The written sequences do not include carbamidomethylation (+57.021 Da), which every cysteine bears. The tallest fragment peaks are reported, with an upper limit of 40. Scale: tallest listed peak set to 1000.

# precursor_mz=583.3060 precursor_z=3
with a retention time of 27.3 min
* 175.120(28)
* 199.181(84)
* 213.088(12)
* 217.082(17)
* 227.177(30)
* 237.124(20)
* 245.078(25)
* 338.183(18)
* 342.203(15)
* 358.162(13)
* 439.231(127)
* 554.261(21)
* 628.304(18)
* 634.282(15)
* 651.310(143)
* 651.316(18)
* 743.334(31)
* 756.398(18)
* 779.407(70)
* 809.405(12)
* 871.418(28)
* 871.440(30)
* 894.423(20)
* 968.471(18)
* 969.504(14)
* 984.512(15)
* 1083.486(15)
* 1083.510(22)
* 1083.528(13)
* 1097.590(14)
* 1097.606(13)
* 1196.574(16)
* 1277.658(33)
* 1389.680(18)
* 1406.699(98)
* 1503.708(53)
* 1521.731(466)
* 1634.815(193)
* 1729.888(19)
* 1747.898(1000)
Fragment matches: {"175.120": "y1 +R", "338.183": "y2 +Y", "439.231": "y3 +T", "554.261": "y4 +D", "651.310": "y5 +P", "779.407": "y6 +K", "894.423": "y7 +D", "1277.658": "y10 +LNR", "1406.699": "y11 +E", "1521.731": "y12 +D", "1634.815": "y13 +L", "227.177": "b2 +LL", "342.203": "b3 +D", "969.504": "b8", "1097.590": "b9 +K", "634.282": "y5-NH3", "1389.680": "y11-NH3", "1503.708": "y12-H2O", "809.405": "y13-NH3^2+", "199.181": "a2", "1747.898": "precursor", "213.088": "internal PD", "217.082": "internal DT", "245.078": "internal DE", "358.162": "internal LDE"}
Peptide call: LLDELNRDKPDTYR
Probability: 99%
Other contenders: -
PTMs: none; Monoisotopic mass: 1746.8901 Da; Matched intensity: 90%; Cleavages seen: 11 of 13; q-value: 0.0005; Protein's organism: Mus musculus; Precursor neutral mass: 1746.896 Da; Residues whose order the peaks leave open: L5-R7

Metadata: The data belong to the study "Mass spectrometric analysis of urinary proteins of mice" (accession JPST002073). The sample under study is from Mus musculus. Sample details: material: urine. The sample was digested using trypsin. Acquisition instrument: TripleTOF 5600.